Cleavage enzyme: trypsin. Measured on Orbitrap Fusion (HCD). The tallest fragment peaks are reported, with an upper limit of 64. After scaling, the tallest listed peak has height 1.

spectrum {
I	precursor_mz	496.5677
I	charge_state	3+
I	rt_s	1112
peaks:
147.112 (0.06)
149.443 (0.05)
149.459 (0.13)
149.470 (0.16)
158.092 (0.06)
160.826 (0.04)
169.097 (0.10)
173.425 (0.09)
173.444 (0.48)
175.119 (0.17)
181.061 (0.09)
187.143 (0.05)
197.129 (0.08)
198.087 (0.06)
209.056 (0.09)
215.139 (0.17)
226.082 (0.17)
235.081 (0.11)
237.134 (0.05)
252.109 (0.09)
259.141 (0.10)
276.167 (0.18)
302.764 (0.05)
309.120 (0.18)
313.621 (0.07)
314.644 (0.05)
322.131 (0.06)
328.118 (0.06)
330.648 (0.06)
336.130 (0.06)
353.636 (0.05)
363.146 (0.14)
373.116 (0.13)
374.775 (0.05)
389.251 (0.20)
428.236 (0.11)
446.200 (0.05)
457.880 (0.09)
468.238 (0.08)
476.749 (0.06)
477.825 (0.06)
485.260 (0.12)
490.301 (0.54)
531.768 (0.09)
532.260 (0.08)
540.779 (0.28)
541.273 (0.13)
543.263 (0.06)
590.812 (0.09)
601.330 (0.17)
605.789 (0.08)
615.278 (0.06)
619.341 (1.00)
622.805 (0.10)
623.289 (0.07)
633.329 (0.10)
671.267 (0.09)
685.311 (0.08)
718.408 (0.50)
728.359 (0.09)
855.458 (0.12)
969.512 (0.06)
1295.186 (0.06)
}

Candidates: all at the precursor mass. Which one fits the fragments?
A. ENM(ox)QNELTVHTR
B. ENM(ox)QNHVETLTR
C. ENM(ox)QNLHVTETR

B.

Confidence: very strong
What each peak is: 158.092 (y1-NH3); 175.119 (y1); 187.143 (int TL-CO); 197.129 (int TL-H2O); 215.139 (int TL); 226.082 (b2-H2O); 237.134 (int HV); 252.109 (int NH); 259.141 (y2-NH3); 276.167 (y2); 373.116 (b3-H2O); 389.251 (y3); 428.236 (y7 2+); 476.749 (y8-NH3 2+); 485.260 (y8 2+); 490.301 (y4); 540.779 (y9-NH3 2+); 601.330 (y5-H2O); 619.341 (y5); 622.805 (y10 2+); 718.408 (y6); 969.512 (y8)